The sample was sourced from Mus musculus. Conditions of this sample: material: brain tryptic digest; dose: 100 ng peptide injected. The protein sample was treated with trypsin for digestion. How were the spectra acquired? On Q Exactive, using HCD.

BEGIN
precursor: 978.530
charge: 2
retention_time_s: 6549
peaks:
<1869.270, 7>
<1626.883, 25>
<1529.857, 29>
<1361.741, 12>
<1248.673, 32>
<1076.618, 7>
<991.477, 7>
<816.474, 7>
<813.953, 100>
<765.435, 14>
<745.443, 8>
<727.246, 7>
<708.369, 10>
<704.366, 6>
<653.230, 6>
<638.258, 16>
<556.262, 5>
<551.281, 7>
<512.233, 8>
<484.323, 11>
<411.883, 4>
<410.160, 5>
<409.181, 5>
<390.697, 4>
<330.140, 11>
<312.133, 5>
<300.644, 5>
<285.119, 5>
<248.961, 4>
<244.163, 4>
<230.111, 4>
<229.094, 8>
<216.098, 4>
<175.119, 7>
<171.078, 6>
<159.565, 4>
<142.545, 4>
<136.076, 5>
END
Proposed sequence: GGNTPPALGDLFAGGFPVLR - 99%
Modifications: none
Formula: C90H138N24O25
Matched intensity: 72%
Protein match: WAS/WASL-interacting protein family member 3 (Wipf3, P0C7L0)
Organism: Mus musculus
Precursor neutral mass: 1955.045 Da
Order not fixed by the main ion series: G1-N3, P6-A7, G9-D10, L11-F12, G14-F16, P17-L19
Matched peaks: {"y1": 175.119, "internal NT": 216.098, "b3": 229.094, "b4-H2O": 312.133, "b4": 330.140, "b5-H2O": 409.181, "y4": 484.323, "internal PPALGD": 551.281, "b8": 708.369, "y7": 745.443, "y15 2+": 765.435, "y16 2+": 813.953, "y8": 816.474, "y10": 1076.618, "y12": 1248.673, "y13": 1361.741, "y15": 1529.857, "y16": 1626.883}